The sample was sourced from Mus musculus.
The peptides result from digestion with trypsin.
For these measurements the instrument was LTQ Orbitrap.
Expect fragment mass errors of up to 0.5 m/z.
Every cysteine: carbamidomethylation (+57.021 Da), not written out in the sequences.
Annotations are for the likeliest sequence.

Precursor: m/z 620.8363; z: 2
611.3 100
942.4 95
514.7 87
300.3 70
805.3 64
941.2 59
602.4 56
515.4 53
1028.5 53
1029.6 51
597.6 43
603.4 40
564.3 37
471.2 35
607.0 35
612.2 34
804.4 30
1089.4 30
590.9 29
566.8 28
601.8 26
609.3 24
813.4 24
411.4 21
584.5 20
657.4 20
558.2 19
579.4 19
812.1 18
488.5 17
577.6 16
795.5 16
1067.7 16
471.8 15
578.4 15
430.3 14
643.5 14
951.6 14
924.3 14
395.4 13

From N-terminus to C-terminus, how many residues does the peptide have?
Residues: 10.

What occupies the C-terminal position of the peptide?
K, lysine.

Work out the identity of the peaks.
558.2 → y4
657.4 → y5 +V
804.4 → y6 +F
1028.5 → y8 +SH
514.7 → y8^2+
564.3 → y9^2+ +V
584.5 → b5
300.3 → y2 or b3
471.2 → y7^2+ or b8^2+
941.2 → y7 or b8

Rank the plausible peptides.
LVSHFVEEFK[Label:13C(6)]
Probability correct: 99%

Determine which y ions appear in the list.
y4, y5, y6, y8 and y9.

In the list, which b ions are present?
b5.

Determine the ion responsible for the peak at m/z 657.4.
That's y5 at m/z 657.4, in other words the last 5 residues (VEEFK), charge 1+.